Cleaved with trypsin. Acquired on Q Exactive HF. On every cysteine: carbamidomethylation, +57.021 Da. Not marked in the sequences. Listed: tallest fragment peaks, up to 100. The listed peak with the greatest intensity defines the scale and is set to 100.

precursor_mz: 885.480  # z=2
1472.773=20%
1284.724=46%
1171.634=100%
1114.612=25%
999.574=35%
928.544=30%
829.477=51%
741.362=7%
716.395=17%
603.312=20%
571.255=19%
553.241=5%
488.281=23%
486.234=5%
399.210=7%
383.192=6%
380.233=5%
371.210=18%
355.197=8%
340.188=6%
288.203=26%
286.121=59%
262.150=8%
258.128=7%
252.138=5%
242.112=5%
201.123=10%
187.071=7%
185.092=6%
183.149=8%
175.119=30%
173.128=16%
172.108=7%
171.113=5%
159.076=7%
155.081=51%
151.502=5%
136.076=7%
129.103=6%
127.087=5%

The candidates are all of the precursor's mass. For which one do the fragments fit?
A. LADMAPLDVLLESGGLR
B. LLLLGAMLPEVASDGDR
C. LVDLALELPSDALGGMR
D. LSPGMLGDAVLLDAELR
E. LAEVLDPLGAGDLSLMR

LSPGMLGDAVLLDAELR, labeled D. b and y ions that find a matching peak: 2 for A, 1 for B, 1 for C, 15 for D and 1 for E.

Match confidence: 99%
Ions assigned: y1 at 175.119 | y2 at 288.203 | y4 at 488.281 | y5 at 603.312 | y6 at 716.395 | y7 at 829.477 | y8 at 928.544 | y9 at 999.574 | y10 at 1114.612 | y11 at 1171.634 | y12 at 1284.724 | y14 at 1472.773 | b2 at 201.123 | b4 at 355.197 | b5 at 486.234 | a2 at 173.128 | PG-CO internal at 127.087 | PG internal at 155.081 | DA-CO internal at 159.076 | LG internal at 171.113 | SP internal at 185.092 | DA internal at 187.071 | SPG internal at 242.112 | PGM internal at 286.121 | PGMLGD internal at 571.255